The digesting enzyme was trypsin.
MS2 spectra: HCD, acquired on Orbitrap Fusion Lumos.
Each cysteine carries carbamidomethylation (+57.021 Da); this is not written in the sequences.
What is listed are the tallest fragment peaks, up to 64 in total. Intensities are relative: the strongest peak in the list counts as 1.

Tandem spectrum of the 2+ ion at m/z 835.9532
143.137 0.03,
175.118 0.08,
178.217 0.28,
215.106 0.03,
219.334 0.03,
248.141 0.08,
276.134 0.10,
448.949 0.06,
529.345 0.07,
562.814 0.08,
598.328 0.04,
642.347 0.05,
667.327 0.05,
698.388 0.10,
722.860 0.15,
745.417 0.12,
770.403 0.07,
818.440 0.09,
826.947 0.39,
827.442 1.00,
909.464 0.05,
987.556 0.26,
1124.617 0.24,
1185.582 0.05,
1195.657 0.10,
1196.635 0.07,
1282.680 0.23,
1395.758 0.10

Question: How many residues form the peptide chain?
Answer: Residue count: 13.

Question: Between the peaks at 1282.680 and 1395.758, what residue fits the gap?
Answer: The separation is 113.078, consistent with leucine or isoleucine (L/I) at residue mass 113.084.

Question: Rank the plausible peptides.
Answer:
  QFLSAHK[GG]SEQLLR: secure

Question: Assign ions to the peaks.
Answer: 175.118 -> y1+, 529.345 -> y4+, 745.417 -> y6+, 987.556 -> y7+, 1124.617 -> y8+, 562.814 -> y8++, 1195.657 -> y9+, 598.328 -> y9++, 1282.680 -> y10+, 1395.758 -> y11+, 698.388 -> y11++, 276.134 -> b2+, 667.327 -> b6-NH3+, 909.464 -> b7-NH3+, 248.141 -> a2+, 826.947 -> p-H2O++, 827.442 -> p-NH3++

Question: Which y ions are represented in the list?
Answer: y1, y4, y6, y7, y8, y9, y10 and y11.